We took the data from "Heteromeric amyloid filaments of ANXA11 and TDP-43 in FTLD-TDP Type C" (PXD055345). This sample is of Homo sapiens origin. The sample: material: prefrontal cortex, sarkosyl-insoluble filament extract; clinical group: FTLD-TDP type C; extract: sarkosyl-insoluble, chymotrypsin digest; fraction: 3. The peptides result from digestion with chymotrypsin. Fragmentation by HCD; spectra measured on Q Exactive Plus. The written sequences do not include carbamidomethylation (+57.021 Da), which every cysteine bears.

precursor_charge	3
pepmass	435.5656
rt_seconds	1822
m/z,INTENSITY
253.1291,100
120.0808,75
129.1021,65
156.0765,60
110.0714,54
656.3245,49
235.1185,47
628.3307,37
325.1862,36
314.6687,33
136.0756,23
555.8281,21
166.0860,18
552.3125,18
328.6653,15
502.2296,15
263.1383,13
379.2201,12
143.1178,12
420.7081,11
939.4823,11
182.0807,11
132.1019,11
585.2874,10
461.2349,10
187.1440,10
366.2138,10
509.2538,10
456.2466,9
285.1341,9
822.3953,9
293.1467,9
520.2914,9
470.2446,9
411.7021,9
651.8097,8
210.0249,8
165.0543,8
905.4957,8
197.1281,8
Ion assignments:
* 156.0765 = y1
* 253.1291 = y2
* 366.2138 = y3
* 552.3125 = y5
* 325.1862 = y6++
* 285.1341 = b2
* 585.2874 = b5
* 293.1467 = b5++
* 656.3245 = b6
* 328.6653 = b6++
* 420.7081 = b8++
* 939.4823 = b9
* 470.2446 = b9++
* 235.1185 = y2-H2O
* 822.3953 = b8-H2O
* 411.7021 = b8-H2O++
* 461.2349 = b9-H2O++
* 628.3307 = a6
* 110.0714 = H immonium
* 120.0808 = F immonium
Suggested sequence: FHRSGAPSVLPH - high, 99%
Mods: none
Calculated monoisotopic mass: 1303.6786 Da
Backbone bonds with an ion: 8 of 11
Organism: Homo sapiens
Termini: one end was not made by the enzyme
Residues the ladder does not order: F1-H2, R3-G5